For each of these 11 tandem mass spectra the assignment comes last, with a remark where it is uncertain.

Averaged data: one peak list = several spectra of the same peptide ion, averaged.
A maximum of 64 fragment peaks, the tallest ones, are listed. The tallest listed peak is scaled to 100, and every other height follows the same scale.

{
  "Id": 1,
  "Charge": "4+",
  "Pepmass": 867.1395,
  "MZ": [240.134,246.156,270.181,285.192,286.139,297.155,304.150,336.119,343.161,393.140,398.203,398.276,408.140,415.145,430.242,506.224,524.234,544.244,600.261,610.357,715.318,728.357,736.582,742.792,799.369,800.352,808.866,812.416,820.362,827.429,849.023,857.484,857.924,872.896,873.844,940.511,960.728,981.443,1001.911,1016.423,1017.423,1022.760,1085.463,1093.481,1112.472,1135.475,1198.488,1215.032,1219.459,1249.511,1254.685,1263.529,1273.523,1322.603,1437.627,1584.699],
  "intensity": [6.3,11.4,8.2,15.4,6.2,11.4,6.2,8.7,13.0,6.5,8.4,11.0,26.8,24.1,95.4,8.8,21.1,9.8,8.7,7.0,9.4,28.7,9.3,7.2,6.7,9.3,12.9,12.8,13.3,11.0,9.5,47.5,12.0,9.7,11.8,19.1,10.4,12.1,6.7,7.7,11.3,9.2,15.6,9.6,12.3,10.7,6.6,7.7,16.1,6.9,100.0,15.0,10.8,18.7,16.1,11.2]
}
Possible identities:
  IVGKPDSDKPSMDMDQHFN[+0.9840]GINHTFEYGDGI: high
PTMs: deamidation on N19
Protein's organism: Escherichia coli
Order taken from the database: I1-G3, P5-D6, S7-D8, P10-D15, G20-T24, F25-E26, Y27-G28, D29-I31
Peaks accounted for: 270.181 = b3 | 285.192 = internal-VGK | 286.139 = y3-H2O | 304.150 = y3 | 336.119 = internal-YGD | 343.161 = y4-H2O | 393.140 = internal-YGDG | 398.203 = b8-NH3^2+ | 398.276 = b4 | 415.145 = internal-PDSD | 506.224 = y5-H2O | 524.234 = y5 | 610.357 = b6 | 715.318 = b19^3+ | 800.352 = y7 | 808.866 = b15^2+ | 812.416 = b8 | 872.896 = b16^2+ | 940.511 = b9 | 981.443 = b26^3+ | 1135.475 = y10-NH3 | 1263.529 = y22^2+ | 1322.603 = y12 | 1437.627 = y13 | 1584.699 = y14

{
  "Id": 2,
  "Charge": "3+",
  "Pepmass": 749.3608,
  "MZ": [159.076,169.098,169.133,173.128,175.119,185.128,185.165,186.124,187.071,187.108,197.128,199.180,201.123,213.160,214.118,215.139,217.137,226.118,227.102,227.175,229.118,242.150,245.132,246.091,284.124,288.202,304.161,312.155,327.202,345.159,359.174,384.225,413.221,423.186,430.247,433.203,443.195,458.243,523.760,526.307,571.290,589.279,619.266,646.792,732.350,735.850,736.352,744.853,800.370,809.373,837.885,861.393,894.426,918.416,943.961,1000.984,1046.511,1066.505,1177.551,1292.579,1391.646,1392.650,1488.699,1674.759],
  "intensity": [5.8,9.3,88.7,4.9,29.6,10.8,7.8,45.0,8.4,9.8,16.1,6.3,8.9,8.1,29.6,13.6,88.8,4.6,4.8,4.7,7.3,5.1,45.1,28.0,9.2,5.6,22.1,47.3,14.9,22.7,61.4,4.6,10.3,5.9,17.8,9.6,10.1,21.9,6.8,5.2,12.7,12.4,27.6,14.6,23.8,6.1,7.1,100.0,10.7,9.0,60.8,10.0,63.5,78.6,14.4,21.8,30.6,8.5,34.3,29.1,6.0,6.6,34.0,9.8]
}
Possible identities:
  IMN[+0.9840]VLGEPVDMKGEIGEEER: very high
PTMs: deamidation on N3
Protein's organism: Escherichia coli
Order taken from the database: I1-M2, G16-E17
Peaks accounted for: 159.076 = internal-GE-CO | 169.133 = internal-PV-CO | 175.119 = y1 | 185.165 = internal-VL-CO | 186.124 = internal-KG | 187.071 = internal-GE | 197.128 = internal-PV | 213.160 = internal-VL | 217.137 = a2 | 227.102 = internal-EP | 245.132 = b2 | 284.124 = internal-GEP | 304.161 = y2 | 312.155 = internal-PVD | 433.203 = y3 | 443.195 = internal-PVDM | 523.760 = y9^2+ | 571.290 = internal-PVDMK | 589.279 = y10^2+ | 619.266 = y5 | 646.792 = y11^2+ | 732.350 = y6 | 735.850 = y13-H2O^2+ | 736.352 = y13-H2O^2+ 13C | 744.853 = y13^2+ | 800.370 = y14-H2O^2+ | 809.373 = y14^2+ | 837.885 = y15^2+ | 861.393 = y7 | 894.426 = y16^2+ | 918.416 = y8 | 943.961 = y17^2+ | 1046.511 = y9 | 1177.551 = y10 | 1292.579 = y11 | 1391.646 = y12 | 1392.650 = y12 13C | 1488.699 = y13 | 1674.759 = y15

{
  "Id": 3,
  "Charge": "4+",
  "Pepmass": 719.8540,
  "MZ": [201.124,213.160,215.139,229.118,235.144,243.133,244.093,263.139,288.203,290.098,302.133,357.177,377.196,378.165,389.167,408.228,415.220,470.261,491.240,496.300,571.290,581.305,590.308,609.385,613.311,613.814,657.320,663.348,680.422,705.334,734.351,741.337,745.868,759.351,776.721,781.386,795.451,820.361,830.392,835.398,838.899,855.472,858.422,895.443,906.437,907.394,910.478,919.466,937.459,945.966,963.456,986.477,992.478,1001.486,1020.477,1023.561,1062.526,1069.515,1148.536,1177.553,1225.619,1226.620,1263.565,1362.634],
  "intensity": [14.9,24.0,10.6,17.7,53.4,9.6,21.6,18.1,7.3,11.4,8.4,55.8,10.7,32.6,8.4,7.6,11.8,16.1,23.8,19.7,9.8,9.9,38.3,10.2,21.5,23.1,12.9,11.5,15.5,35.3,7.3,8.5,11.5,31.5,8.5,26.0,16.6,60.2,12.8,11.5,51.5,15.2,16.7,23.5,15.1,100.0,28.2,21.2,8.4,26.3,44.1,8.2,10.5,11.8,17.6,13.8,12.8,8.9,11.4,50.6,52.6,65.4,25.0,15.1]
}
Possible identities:
  IDQLSSDVQTLN[+0.9840]AKVDQLSN[+0.9840]DVNAMR: very high
PTMs: deamidation on N12 and deamidation on N20
Protein's organism: Escherichia coli
Order taken from the database: I1-D2, S5-D7, A24-R26
Peaks accounted for: 201.124 = a2 | 215.139 = internal-TL | 229.118 = b2 | 244.093 = internal-DQ | 290.098 = internal-SSD | 302.133 = internal-SDV | 357.177 = b3 | 377.196 = y3 | 389.167 = internal-SSDV | 470.261 = b4 | 491.240 = y4 | 590.308 = y5 | 705.334 = y6 | 741.337 = b7-H2O | 745.868 = y13^2+ | 759.351 = b7 | 781.386 = y14^2+ | 820.361 = y7 | 830.392 = y15-NH3^2+ | 838.899 = y15^2+ | 858.422 = b8 | 895.443 = y16^2+ | 907.394 = y8 | 937.459 = y17-NH3^2+ | 945.966 = y17^2+ | 986.477 = b9 | 1001.486 = y18-NH3^2+ | 1020.477 = y9 | 1069.515 = b10-H2O | 1148.536 = y10 | 1263.565 = y11 | 1362.634 = y12

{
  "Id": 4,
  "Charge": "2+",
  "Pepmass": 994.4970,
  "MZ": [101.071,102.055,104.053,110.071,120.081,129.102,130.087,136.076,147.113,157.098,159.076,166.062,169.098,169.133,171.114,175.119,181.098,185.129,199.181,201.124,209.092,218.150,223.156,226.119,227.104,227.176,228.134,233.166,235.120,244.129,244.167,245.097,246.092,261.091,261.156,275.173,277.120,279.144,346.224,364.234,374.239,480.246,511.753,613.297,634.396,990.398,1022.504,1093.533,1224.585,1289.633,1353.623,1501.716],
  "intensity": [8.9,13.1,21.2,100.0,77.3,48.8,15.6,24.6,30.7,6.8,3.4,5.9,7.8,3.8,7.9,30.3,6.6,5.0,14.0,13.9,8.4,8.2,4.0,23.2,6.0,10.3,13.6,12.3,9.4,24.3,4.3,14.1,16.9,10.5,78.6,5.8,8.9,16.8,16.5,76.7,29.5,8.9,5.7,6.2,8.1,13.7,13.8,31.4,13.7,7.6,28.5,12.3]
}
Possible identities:
  IIHPM[+15.9949]GEIDAMEFLIN[+0.9840]K: high
PTMs: oxidation on M5 and deamidation on N16
Protein's organism: Escherichia coli
Order taken from the database: P4-D9, F13-N16
Peaks accounted for: 102.055 = imm(E) | 104.053 = imm(M) | 110.071 = imm(H) | 120.081 = imm(F) | 129.102 = y1-H2O | 130.087 = y1-NH3 | 147.113 = y1 | 199.181 = a2 | 227.176 = b2 | 233.166 = internal-FL-CO | 235.120 = internal-HP | 244.129 = y2-H2O | 245.097 = internal-PM[+15.9949] | 261.091 = internal-ME | 261.156 = internal-FL | 277.120 = internal-EF | 346.224 = b3-H2O | 364.234 = b3 | 374.239 = internal-FLI | 511.753 = b9^2+ | 1022.504 = b9 | 1093.533 = b10 | 1224.585 = b11 | 1289.633 = b12-CH4SO | 1353.623 = b12

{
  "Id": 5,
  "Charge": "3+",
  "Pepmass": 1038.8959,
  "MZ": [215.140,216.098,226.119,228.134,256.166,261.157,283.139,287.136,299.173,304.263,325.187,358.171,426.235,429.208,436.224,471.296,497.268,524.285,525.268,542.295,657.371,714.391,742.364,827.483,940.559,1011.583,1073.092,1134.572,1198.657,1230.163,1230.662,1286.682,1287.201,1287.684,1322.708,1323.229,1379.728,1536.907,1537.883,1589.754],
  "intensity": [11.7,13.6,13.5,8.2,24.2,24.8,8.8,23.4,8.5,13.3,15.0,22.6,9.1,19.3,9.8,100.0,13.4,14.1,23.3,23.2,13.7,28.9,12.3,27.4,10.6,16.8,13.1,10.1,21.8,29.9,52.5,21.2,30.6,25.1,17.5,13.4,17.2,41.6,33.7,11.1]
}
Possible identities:
  IAATN[+0.9840]AISDIFAM[+15.9949]GGKPIMAIAILGWPINK: high
PTMs: deamidation on N5 and oxidation on M13
Protein's organism: Escherichia coli
Order taken from the database: I1-A3, N5-A6, S8-K16, P17-I21, P27-I28, N29-K30
Peaks accounted for: 228.134 = internal-IN | 256.166 = b3 | 261.157 = y2 | 325.187 = internal-PIN | 471.296 = y4 | 525.268 = b6-H2O | 657.371 = y5 | 714.391 = y6 | 827.483 = y7 | 940.559 = y8 | 1011.583 = y9 | 1230.163 = y23^2+ | 1230.662 = y23^2+ 13C | 1286.682 = y24^2+ | 1287.201 = y24^2+ 13C | 1287.684 = y24^2+ 13C2 | 1322.708 = b26^2+ | 1323.229 = b26^2+ 13C | 1379.728 = y26^2+ | 1536.907 = y14

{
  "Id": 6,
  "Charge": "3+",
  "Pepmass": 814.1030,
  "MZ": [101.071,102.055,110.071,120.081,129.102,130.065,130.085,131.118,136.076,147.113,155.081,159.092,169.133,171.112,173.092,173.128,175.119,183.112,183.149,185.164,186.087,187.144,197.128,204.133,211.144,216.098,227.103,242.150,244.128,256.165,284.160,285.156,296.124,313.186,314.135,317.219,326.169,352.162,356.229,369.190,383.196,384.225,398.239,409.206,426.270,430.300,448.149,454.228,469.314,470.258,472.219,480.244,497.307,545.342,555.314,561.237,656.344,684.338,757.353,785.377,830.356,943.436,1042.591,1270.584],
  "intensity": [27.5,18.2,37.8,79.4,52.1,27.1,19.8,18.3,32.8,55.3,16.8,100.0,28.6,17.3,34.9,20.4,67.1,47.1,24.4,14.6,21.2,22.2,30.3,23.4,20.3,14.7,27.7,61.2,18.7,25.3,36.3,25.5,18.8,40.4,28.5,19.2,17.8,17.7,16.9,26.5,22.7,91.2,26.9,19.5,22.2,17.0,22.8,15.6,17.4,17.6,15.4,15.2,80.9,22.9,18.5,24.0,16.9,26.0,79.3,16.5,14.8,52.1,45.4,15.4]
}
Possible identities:
  IQGM[+15.9949]DPVWVTAAIPESIAWLVK: high
PTMs: oxidation on M4
Protein's organism: Escherichia coli
Order taken from the database: I1-Q2, G3-D5, P6-V7, V9-I13, P14-A18, W19-V21
Peaks accounted for: 101.071 = imm(Q) | 102.055 = imm(E) | 129.102 = y1-H2O | 130.085 = y1-NH3 | 147.113 = y1 | 159.092 = imm(W) | 242.150 = b2 | 244.128 = internal-TAA | 256.165 = internal-AAI | 296.124 = internal-PES-H2O | 314.135 = internal-PES | 448.149 = internal-QGM[+15.9949]D | 545.342 = y4 | 561.237 = b5 | 684.338 = internal-PESIAW | 757.353 = b7 | 943.436 = b8 | 1042.591 = y9

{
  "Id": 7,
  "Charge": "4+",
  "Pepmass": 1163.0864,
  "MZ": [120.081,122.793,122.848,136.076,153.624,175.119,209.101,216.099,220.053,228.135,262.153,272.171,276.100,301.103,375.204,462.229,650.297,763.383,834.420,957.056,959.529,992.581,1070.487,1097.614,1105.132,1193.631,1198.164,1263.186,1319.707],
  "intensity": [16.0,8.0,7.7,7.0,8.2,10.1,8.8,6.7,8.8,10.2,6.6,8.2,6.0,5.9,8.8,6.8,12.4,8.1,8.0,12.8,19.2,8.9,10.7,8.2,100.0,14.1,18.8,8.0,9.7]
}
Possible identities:
  INFM[+15.9949]QIAAGFGLETC[+57.0215]DLNNEADPQASLQEIINRPGPALIHVR: high
PTMs: oxidation on M4 and carbamidomethylation on C15
Protein's organism: Escherichia coli
Order taken from the database: I1-N2, M4-Q5, A8-N18, N19-E20, A21-D22, P23-Q24, S26-V41
Peaks accounted for: 120.081 = imm(F) | 175.119 = y1 | 228.135 = b2 | 276.100 = internal-M[+15.9949]Q | 375.204 = b3 | 650.297 = b5 | 763.383 = b6 | 834.420 = b7 | 957.056 = y17^2+ | 992.581 = y18^2+ | 1105.132 = y20^2+ | 1198.164 = y22^2+ | 1319.707 = y24^2+

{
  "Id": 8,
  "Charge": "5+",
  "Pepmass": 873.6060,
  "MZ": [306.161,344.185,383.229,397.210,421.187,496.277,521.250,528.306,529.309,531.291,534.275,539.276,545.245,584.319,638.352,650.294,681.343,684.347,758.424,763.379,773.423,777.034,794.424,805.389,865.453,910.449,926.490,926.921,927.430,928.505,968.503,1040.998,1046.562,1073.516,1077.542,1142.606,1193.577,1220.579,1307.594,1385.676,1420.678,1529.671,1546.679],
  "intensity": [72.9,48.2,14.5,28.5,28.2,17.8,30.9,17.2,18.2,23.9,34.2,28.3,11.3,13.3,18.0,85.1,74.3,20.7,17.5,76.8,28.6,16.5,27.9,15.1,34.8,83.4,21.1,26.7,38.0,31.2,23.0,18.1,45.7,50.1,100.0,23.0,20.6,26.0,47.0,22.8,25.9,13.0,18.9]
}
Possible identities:
  IVADGIDDPHFDASNVGEYLQAAEVN[+0.9840]AMLDDPDALFIDMR: low
  IVADGIDDPHFDASN[+0.9840]VGEYLQAAEVNAMLDDPDALFIDMR: very low
Too few site-determining ions to place the modification firmly.
Protein's organism: Escherichia coli
Peaks accounted for for the leading candidate: 306.161 = y2 | 397.210 = internal-PDAL | 421.187 = y3 | 534.275 = y4 | 539.276 = y9^2+ | 681.343 = y5 | 684.347 = b7 | 794.424 = y6 | 865.453 = y7 | 926.921 = b18^2+ | 927.430 = b18^2+ 13C | 1077.542 = y9 | 1307.594 = y11 | 1420.678 = y12

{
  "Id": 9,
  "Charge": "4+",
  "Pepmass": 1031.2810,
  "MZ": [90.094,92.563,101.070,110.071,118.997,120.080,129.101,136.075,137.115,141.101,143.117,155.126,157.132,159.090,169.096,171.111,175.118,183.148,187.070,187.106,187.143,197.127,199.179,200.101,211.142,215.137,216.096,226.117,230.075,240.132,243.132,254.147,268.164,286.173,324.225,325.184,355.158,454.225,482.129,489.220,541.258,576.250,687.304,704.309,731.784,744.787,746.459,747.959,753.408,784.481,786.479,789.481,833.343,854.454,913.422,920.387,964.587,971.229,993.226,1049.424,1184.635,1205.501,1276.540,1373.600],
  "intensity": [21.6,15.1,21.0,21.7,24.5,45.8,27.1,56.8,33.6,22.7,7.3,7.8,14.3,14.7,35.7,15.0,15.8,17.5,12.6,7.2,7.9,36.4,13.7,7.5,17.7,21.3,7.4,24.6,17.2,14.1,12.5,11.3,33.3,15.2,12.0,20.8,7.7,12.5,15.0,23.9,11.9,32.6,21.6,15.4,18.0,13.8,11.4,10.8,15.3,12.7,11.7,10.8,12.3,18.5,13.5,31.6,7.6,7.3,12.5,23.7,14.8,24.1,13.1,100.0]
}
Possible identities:
  ITALGDTVTIQALSGNGEALLALLDNALPAGVESEQSPNCR: high
PTMs: none
Protein's organism: Escherichia coli
Order taken from the database: I1-T2, L4-A12, L13-L28, G31-V32, P38-C40
Peaks accounted for: 101.070 = imm(Q) | 175.118 = y1 | 187.143 = a2 | 197.127 = b2-H2O | 215.137 = b2 | 226.117 = internal-PAG | 268.164 = b3-H2O | 286.173 = b3 | 325.184 = internal-PAGV | 454.225 = internal-PAGVE | 489.220 = y4 | 541.258 = internal-PAGVES | 576.250 = y5 | 687.304 = y13^2+ | 704.309 = y6 | 753.408 = b8-H2O | 833.343 = y7 | 854.454 = b9-H2O | 920.387 = y8 | 1049.424 = y9 | 1184.635 = b12 | 1205.501 = y11 | 1276.540 = y12 | 1373.600 = y13

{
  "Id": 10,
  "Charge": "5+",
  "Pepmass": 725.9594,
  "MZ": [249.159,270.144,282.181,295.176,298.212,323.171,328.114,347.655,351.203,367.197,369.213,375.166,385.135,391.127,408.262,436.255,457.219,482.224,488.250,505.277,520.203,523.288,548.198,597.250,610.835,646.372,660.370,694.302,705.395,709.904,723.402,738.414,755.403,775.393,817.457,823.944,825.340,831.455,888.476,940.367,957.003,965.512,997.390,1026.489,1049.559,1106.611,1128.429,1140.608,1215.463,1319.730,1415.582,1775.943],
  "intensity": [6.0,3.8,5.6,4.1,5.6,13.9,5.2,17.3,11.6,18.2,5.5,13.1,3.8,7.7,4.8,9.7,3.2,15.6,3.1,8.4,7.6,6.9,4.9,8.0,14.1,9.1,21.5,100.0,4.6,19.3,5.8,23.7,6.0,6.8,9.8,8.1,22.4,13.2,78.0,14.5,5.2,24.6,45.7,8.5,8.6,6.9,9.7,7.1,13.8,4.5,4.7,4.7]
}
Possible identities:
  IIAVGHQHHLNVVGWNPGPALSISMGDMPDDGYK: very high
PTMs: none
Protein's organism: Escherichia coli
Order taken from the database: I1-A3, V4-L10, P17-G18, P19-A20, S22-I23, G32-K34
Peaks accounted for: 282.181 = internal-PAL | 298.212 = b3 | 323.171 = internal-PGPA | 328.114 = internal-PDD | 347.655 = y6^2+ | 367.197 = y3 | 369.213 = internal-PALS | 385.135 = internal-PDDG | 391.127 = internal-SMGD | 436.255 = internal-PGPAL | 457.219 = internal-VGWN | 482.224 = y4 | 523.288 = internal-PGPALS | 548.198 = internal-PDDGY | 597.250 = y5 | 610.835 = b11^2+ | 660.370 = b12^2+ | 694.302 = y6 | 709.904 = b13^2+ | 738.414 = b14^2+ | 825.340 = y7 | 831.455 = b15^2+ | 888.476 = b16^2+ | 940.367 = y8 | 957.003 = b18-NH3^2+ | 965.512 = b18^2+ | 997.390 = y9 | 1049.559 = b20^2+ | 1106.611 = b10 | 1128.429 = y10 | 1140.608 = b22-H2O^2+ | 1215.463 = y11 | 1319.730 = b12 | 1415.582 = y13 | 1775.943 = b16

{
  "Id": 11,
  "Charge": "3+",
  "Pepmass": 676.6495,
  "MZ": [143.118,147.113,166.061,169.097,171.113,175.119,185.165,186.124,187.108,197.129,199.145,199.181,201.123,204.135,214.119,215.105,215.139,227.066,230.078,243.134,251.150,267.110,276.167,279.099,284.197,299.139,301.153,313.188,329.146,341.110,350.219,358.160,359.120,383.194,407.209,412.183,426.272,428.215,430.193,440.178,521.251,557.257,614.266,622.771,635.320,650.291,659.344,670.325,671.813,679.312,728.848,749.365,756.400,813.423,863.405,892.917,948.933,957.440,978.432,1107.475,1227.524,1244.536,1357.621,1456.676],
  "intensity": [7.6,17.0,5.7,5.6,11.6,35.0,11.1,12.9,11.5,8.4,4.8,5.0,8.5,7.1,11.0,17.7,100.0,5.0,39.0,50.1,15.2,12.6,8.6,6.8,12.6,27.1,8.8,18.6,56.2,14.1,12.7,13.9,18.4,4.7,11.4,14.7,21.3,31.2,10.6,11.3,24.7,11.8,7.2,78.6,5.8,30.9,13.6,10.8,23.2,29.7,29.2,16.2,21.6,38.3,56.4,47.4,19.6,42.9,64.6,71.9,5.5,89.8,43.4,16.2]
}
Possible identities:
  IEDN[+0.9840]VVIHEN[+0.9840]NVENMTR: high
PTMs: deamidation on N4 and deamidation on N10
Protein's organism: Escherichia coli
Order taken from the database: I1-E2, N4-V5
Peaks accounted for: 175.119 = y1 | 186.124 = internal-NV-CO | 187.108 = internal-N[+0.9840]V-CO | 199.145 = internal-VV | 214.119 = internal-NV | 215.105 = internal-N[+0.9840]V | 215.139 = a2 | 230.078 = internal-N[+0.9840]N | 243.134 = b2 | 251.150 = internal-IH | 267.110 = internal-HE | 276.167 = y2 | 329.146 = internal-N[+0.9840]NV | 341.110 = internal-EN[+0.9840]N-H2O | 350.219 = internal-VIH | 358.160 = b3 | 359.120 = internal-EN[+0.9840]N | 407.209 = y3 | 521.251 = y4 | 622.771 = y10^2+ | 650.291 = y5 | 679.312 = y11^2+ | 728.848 = y12^2+ | 749.365 = y6 | 863.405 = y7 | 948.933 = y16-H2O^2+ | 978.432 = y8 | 1107.475 = y9 | 1244.536 = y10 | 1357.621 = y11 | 1456.676 = y12

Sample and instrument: In terms of species, the sample is from Escherichia coli. Fragmentation method: HCD.